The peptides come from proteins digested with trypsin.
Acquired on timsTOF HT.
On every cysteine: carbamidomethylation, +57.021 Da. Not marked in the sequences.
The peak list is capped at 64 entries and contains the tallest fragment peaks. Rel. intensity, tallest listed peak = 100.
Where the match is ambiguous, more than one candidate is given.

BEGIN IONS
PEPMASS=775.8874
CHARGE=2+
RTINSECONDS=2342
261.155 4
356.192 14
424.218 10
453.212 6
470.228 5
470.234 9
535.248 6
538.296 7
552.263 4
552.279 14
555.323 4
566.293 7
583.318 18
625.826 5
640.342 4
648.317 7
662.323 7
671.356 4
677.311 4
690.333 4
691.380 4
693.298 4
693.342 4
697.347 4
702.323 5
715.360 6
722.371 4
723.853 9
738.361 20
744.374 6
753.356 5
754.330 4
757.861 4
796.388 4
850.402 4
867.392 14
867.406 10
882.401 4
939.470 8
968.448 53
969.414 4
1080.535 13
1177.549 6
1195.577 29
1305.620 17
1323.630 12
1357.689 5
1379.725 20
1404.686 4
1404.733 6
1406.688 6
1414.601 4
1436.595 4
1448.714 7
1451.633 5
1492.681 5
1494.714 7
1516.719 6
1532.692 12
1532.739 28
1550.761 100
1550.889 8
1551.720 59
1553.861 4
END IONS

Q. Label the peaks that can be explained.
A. 261.16 = y2 +NK, 424.22 = y3 +Y, 552.28 = y4 +Q, 738.36 = y5 +W, 867.41 = y6 +E, 968.45 = y7 +T, 1195.58 = y9 +NI, 1323.63 = y10 +Q, 662.32 = y10++, 356.19 = b3 +NLQ, 470.23 = b4 +N, 583.32 = b5 +I, 535.25 = y4-NH3, 1177.55 = y9-H2O, 1305.62 = y10-H2O, 453.21 = b4-NH3, 566.29 = b5-NH3, 796.39 = b7-NH3, 555.32 = a5, 1550.76 = precursor

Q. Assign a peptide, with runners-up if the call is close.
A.
1) NLQNITEWQYNK, 0.99

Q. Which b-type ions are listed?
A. b3, b4 and b5.